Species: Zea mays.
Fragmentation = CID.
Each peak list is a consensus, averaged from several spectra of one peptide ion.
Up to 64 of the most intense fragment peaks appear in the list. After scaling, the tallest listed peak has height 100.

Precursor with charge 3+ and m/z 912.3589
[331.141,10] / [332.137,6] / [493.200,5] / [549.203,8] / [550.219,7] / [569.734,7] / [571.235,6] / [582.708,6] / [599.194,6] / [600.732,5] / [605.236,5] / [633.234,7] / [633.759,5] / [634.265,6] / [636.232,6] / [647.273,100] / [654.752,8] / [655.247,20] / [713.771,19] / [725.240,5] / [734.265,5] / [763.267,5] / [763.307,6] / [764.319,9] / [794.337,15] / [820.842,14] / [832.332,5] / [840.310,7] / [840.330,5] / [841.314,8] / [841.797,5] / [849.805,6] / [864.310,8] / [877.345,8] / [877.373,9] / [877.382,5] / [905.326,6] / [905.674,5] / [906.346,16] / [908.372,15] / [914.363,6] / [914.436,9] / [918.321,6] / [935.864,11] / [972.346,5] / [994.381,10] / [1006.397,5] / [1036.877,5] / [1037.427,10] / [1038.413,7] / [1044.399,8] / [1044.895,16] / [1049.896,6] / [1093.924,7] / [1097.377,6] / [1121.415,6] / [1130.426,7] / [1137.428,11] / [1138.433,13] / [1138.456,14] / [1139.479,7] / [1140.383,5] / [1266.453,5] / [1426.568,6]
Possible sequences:
1) GLC(cam)MSSNNC(cam)AN(deam)VC(cam)QTENFPGGEC(cam)K (45%)
2) GLC(cam)MSSNN(deam)C(cam)ANVC(cam)QTENFPGGEC(cam)K (30%)
3) GLC(cam)MSSN(deam)NC(cam)ANVC(cam)QTENFPGGEC(cam)K (25%)
The site of the modification is ambiguous.
Peak labels, assuming the first: b_3 = 331.141; y_4 = 493.200; b_5 = 549.203; y_5 = 550.219; y_10 2+ = 569.734; y_11 2+ = 633.759; y_11 2+ 13C = 634.265; b_6 = 636.232; y_6 = 647.273; y_12 2+ = 713.771; y_13 2+ = 763.307; y_7 = 794.337; y_14 2+ = 820.842; b_8 = 864.310; precursor-H2O 3+ = 906.346; y_8 = 908.372; y_9 = 1037.427; y_9 13C = 1038.413; y_19 2+ = 1093.924; y_10-NH3 = 1121.415; y_20 2+ = 1137.428; y_10 = 1138.456; y_12 = 1426.568